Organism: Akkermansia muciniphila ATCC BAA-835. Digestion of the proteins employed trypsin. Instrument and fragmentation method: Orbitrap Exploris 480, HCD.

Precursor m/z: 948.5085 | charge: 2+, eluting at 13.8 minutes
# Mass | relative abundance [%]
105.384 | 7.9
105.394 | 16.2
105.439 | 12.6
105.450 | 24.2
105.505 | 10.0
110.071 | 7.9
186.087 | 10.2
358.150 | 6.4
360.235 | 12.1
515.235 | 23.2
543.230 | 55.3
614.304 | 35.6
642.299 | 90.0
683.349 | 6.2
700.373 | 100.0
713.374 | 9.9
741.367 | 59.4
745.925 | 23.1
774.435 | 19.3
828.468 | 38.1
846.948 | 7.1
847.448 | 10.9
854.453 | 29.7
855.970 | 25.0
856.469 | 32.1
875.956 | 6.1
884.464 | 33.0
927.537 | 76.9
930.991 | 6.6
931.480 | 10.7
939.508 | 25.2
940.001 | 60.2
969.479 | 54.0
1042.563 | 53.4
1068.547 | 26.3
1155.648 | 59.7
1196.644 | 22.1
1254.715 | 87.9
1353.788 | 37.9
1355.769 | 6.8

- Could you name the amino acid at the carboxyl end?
  K, lysine.

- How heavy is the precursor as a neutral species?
  The neutral mass is 1895.002 Da, from (m/z − 1.00728) × 2.

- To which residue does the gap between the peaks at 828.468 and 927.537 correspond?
  Gap 99.069: valine (V), residue mass 99.068.

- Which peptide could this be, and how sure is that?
  GQYGHVVIDVKPNERGK (99%)

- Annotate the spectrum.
  700.373 -> y6+ | 642.299 -> b6+ | 1254.715 -> y11+ | 927.537 -> y8+ | 940.001 -> parent-NH3++ | 1155.648 -> y10+ | 741.367 -> b7+ | 543.230 -> b5+ | 969.479 -> b9+ | 1042.563 -> y9+ | 828.468 -> y7+ | 1353.788 -> y12+ | 614.304 -> a6+ | 856.469 -> y15++ isotope | 854.453 -> b8+ | 1068.547 -> b10+ | 939.508 -> parent-H2O++ | 855.970 -> y15++ | 515.235 -> a5+ | 745.925 -> y13++ | 1196.644 -> b11+ | 774.435 -> y14++ | 360.235 -> y3+ | 847.448 -> y15-NH3++ | 186.087 -> b2+ | 713.374 -> a7+ | 110.071 -> Imm-H | 846.948 -> b15++ | 358.150 -> internal YGH | 683.349 -> y6-NH3+

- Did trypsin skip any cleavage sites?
  1 in total, after R15.

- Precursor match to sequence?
  Error +0.6 ppm vs. calculated m/z 948.5079.

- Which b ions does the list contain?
  b2, b5, b6, b7, b8, b9, b10, b11 and b15.